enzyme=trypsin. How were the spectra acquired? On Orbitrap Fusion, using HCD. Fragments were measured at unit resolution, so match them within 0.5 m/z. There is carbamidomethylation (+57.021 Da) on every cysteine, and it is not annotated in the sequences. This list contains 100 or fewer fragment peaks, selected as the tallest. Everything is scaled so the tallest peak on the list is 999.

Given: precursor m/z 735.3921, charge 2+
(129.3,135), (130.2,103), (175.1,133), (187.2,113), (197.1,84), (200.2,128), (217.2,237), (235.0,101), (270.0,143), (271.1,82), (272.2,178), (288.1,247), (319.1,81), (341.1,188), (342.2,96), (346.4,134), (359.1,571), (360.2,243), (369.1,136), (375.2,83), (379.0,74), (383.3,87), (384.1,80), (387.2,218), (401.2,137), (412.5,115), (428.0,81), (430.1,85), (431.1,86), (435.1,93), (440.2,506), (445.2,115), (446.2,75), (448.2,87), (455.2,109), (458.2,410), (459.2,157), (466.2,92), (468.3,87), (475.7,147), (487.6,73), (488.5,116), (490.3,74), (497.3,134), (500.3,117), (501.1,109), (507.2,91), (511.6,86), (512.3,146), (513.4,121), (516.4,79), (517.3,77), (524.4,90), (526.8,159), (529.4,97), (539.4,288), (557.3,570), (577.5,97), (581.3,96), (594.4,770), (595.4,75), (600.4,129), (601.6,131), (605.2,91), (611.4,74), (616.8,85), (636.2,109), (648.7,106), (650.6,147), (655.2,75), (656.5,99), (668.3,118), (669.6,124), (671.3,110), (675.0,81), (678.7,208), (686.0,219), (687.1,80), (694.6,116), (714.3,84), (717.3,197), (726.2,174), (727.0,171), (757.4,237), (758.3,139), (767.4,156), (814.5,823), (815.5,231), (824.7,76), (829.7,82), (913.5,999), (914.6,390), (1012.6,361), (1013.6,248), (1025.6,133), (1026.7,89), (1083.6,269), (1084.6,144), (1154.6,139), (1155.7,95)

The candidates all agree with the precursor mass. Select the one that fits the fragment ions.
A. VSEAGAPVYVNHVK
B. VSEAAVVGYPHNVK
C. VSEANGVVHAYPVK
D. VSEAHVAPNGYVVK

Answer: B (VSEAAVVGYPHNVK). How many b and y ions does each candidate match? 11 for A, 17 for B, 8 for C and 8 for D.

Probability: 99%
Matched peaks:
  913.5 y8
  814.5 y7
  594.4 y5
  557.3 b6
  440.2 b5-H2O
  458.2 b5
  914.6 y8 M+1
  1012.6 y9
  1083.6 y10
  1013.6 y9 M+1
  288.1 a3
  757.4 y6
  815.5 y7 M+1
  686.0 y13^2+
  387.2 b4
  459.2 b5 M+1
  1084.6 y10 M+1
  758.3 y6 M+1
  1154.6 y11
  497.3 y4
  187.2 b2
  656.5 b7
  529.4 a6
  1155.7 y11 M+1
  595.4 y5 M+1